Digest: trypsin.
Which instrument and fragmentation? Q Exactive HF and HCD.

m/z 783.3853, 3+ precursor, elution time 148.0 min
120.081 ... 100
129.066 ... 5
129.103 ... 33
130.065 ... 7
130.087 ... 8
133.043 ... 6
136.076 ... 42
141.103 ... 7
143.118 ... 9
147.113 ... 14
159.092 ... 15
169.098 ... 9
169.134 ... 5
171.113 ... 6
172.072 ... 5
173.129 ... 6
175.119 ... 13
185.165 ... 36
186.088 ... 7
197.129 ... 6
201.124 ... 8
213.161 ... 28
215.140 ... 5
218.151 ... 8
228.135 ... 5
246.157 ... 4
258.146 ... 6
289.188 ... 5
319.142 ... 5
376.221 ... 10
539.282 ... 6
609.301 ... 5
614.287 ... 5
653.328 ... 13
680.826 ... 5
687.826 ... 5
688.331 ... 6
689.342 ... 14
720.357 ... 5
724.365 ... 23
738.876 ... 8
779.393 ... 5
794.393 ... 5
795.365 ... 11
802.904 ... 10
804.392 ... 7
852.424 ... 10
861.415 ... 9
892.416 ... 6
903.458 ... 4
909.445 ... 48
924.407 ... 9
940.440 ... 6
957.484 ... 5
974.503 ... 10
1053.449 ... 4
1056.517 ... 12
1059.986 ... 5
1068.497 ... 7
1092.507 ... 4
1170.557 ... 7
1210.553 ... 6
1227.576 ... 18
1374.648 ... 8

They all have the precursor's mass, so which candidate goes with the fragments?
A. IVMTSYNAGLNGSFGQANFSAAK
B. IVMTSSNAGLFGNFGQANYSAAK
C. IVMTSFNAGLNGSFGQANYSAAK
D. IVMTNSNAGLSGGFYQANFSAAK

B fits best. b and y ions with a match: 6 for A, 20 for B, 12 for C and 6 for D.

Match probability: 0.99
Marked peaks: 147.113 [y1], 218.151 [y2], 289.188 [y3], 376.221 [y4], 539.282 [y5], 653.328 [y6], 724.365 [y7], 852.424 [y8], 909.445 [y9], 1056.517 [y10], 1170.557 [y11], 1227.576 [y12], 614.287 [y12++], 1374.648 [y13], 687.826 [y13++], 1068.497 [y21++], 213.161 [b2], 804.392 [b8], 861.415 [b9], 974.503 [b10], 129.103 [y1-H2O], 130.087 [y1-NH3], 201.124 [y2-NH3], 892.416 [y9-NH3], 1210.553 [y12-NH3], 1059.986 [y21-NH3++], 185.165 [a2], 129.066 [internal AG], 143.118 [internal GL-CO], 171.113 [internal GL], 172.072 [internal GN], 186.088 [internal NA], 319.142 [internal FGN], 120.081 [F immonium], 136.076 [Y immonium], 688.331 [y13++ 13C]